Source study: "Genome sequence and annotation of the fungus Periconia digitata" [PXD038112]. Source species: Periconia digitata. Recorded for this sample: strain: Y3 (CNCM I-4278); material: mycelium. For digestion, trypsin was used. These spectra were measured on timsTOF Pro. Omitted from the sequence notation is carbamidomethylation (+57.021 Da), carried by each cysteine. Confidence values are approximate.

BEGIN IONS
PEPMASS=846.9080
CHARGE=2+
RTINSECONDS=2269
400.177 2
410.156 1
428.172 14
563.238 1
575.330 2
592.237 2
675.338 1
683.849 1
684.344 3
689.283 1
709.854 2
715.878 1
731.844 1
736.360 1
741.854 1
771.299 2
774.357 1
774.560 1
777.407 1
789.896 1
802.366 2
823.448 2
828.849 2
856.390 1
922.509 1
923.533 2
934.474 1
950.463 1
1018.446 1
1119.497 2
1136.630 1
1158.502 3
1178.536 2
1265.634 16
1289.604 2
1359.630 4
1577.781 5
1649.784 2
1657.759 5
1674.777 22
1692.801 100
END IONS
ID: DPNTPMDVTFSVLEK
Certainty: 90%
Mods: none; Chemical formula: C74H117N17O26S; Bonds covered: 6 of 14; Neutral mass: 1691.801 Da
Annotated peaks:
400.177: a4
410.156: b4-H2O
428.172: b4
575.330: y5
675.338: y12-NH3²⁺
683.849: y12²⁺
771.299: b7
823.448: y7
922.509: y8
1265.634: y11
1577.781: y14
1692.801: prec